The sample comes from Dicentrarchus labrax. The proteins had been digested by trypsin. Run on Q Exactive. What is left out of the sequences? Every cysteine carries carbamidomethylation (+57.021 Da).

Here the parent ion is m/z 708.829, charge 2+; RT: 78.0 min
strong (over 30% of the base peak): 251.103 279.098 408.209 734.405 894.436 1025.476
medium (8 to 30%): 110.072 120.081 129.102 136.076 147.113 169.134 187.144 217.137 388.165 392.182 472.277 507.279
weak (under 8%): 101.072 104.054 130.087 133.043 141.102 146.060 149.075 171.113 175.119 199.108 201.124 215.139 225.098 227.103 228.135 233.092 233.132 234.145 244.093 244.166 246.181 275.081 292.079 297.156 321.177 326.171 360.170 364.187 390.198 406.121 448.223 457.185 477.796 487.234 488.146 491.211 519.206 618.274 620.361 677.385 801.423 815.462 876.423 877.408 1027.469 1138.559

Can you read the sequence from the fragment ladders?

Precursor m/z 708.829 at 2+ works out to 1415.643 Da neutral mass.

y ladder, read from the C-terminal end, beginning with water plus a proton (19.018):
y1 147.113: +128.095 = K
y2 234.145: +87.032 = S
y3 321.177: +87.032 = S
y4 408.209: +87.032 = S
y5 507.279: +99.070 = V
y6 620.361: +113.082 = L/I
y7 677.385: +57.024 = G
y8 734.405: +57.020 = G
y9 894.436: +160.031 = C(+57.02)
y10 1025.476: +131.040 = M
y11 1138.559: +113.083 = L/I
MH+ - last y ion: 278.09 = a gap that fits D + Y, or F + M, or M + M(+15.99) (order open)

Starting from a proton (1.007), the b series reads from the N-terminus:
b2 279.098: +278.091 = a gap that fits D + Y, or F + M, or M + M(+15.99) (order open)
b3 392.182: +113.084 = L/I

Combined: <gap 278.091>LMCGGLVSSSK. These steps give only the mass of each gap. I and L are not distinguished.

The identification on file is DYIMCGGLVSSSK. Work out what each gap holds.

The gap of 278.091 is DY, calculated 278.090.
Its calculated mass is 1415.642 Da, and the precursor gives 1415.643.

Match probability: 0.99
Interpreted peaks: {"147.113": "y(1)", "234.145": "y(2)", "321.177": "y(3)", "408.209": "y(4)", "507.279": "y(5)", "620.361": "y(6)", "677.385": "y(7)", "734.405": "y(8)", "894.436": "y(9)", "1025.476": "y(10)", "1138.559": "y(11)", "279.098": "b(2)", "392.182": "b(3)", "129.102": "y(1)-H2O", "130.087": "y(1)-NH3", "390.198": "y(4)-H2O", "876.423": "y(9)-H2O", "877.408": "y(9)-NH3", "251.103": "a(2)", "364.187": "a(3)", "171.113": "internal GL", "228.135": "internal GGL", "275.081": "internal CGG", "292.079": "internal MC", "388.165": "internal CGGL", "406.121": "internal MCGG", "104.054": "Imm-M", "133.043": "Imm-C(cam)", "136.076": "Imm-Y"}